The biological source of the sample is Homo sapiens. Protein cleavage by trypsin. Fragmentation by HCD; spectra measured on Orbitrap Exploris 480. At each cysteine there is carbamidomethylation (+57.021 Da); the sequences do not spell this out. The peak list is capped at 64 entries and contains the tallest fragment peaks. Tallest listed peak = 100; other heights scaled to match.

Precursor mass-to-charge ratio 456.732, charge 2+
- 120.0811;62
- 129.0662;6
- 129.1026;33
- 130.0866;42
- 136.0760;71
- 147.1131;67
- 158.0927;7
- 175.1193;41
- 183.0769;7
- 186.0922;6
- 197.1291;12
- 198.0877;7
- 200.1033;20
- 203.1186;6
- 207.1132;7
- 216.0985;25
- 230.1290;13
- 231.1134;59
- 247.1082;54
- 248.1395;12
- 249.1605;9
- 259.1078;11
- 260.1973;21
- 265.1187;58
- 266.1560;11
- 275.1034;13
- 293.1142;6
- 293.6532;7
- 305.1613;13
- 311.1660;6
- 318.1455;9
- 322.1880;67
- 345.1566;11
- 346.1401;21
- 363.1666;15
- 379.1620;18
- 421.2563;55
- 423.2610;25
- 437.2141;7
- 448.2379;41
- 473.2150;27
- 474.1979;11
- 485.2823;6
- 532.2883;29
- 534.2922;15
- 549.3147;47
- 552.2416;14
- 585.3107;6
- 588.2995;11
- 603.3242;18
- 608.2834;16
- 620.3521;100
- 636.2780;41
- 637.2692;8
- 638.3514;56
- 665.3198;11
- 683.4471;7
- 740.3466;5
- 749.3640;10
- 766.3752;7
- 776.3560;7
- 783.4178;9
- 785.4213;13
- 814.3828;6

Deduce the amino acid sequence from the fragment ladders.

Since the precursor at m/z 456.732 has charge 2+, its neutral mass is 911.449 Da.

y ladder (C-terminus first), start = water + proton (19.018):
y1 175.1193: +156.1015 = R
y2 322.1880: +147.0687 = F
y3 421.2563: +99.0683 = V
y4 549.3147: +128.0584 = Q
y5 620.3521: +71.0374 = A
y6 783.4178: +163.0657 = Y
Gap from the last y ion to MH+: 129.04 = E

The matching peptide is EYAQVFR; 911.450 Da is its calculated mass.

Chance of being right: 99%
Peak labels: F immonium = 120.0811 | Y immonium = 136.0760 | y1-NH3 = 158.0927 | y1 = 175.1193 | int(AQ) = 200.1033 | a2 = 265.1187 | b2-H2O = 275.1034 | b2 = 293.1142 | y2-NH3 = 305.1613 | y2 = 322.1880 | b3-H2O = 346.1401 | int(YAQ) = 363.1666 | y3 = 421.2563 | b4-H2O = 474.1979 | y4-NH3 = 532.2883 | y4 = 549.3147 | y5-NH3 = 603.3242 | y5 = 620.3521 | y6 = 783.4178